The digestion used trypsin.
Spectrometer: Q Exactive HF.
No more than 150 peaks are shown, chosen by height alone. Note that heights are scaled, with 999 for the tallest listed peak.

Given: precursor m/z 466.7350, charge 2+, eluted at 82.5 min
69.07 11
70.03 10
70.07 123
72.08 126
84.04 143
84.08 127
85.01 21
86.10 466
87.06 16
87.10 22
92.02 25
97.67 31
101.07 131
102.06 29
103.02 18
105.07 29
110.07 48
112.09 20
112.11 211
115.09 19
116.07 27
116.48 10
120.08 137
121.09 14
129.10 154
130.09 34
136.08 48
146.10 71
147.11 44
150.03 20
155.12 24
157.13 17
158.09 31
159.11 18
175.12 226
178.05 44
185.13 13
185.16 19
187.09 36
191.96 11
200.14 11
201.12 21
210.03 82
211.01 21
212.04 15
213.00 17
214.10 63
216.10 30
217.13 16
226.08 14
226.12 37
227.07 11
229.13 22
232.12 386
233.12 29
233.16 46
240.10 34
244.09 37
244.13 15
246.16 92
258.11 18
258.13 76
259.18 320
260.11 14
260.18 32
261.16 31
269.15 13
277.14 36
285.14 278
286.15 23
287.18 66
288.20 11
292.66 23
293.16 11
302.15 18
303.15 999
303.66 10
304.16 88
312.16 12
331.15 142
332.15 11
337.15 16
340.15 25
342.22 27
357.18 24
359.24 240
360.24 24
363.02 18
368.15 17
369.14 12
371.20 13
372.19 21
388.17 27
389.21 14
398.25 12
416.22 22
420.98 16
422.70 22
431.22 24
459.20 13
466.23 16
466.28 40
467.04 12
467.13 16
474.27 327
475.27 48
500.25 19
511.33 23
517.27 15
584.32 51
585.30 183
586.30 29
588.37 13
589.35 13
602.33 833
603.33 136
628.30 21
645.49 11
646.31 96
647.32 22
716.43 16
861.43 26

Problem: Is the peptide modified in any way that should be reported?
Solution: Yes. Present: carbamidomethylation on C2.

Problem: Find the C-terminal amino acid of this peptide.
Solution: Arginine, symbol R.

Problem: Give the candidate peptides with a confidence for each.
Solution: VC[Carbamidomethyl]AGEGLAR
Certainty: firm

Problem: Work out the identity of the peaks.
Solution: 175.12 -> y1, 246.16 -> y2, 359.24 -> y3, 602.33 -> y6, 388.17 -> b4, 158.09 -> y1-NH3, 229.13 -> y2-NH3, 342.22 -> y3-NH3, 398.25 -> y4-H2O, 584.32 -> y6-H2O, 585.30 -> y6-NH3, 292.66 -> y6-H2O++, 157.13 -> int. LA-CO, 185.13 -> int. LA, 226.08 -> int. GEG-H2O, 240.10 -> int. AGE-H2O, 244.09 -> int. GEG, 258.11 -> int. AGE, 357.18 -> int. GEGL, 72.08 -> immonium V, 84.04 -> immonium E-H2O, 86.10 -> immonium L/I, 102.06 -> immonium E, 112.09 -> immonium R-NH3, 87.10 -> immonium L/I iso1, 293.16 -> y6-H2O++ iso1, 360.24 -> y3 iso1, 586.30 -> y6-NH3 iso1, 603.33 -> y6 iso1

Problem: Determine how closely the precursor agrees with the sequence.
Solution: Error +1.0 ppm vs. calculated m/z 466.7346.

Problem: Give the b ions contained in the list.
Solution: b4.

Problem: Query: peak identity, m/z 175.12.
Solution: At m/z 175.12 the ion is y1, which denotes the last residue (R), charge 1+.

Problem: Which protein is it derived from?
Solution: Cytochrome P450 2E1 (CYP2E1, P05181), residues 436 to 444.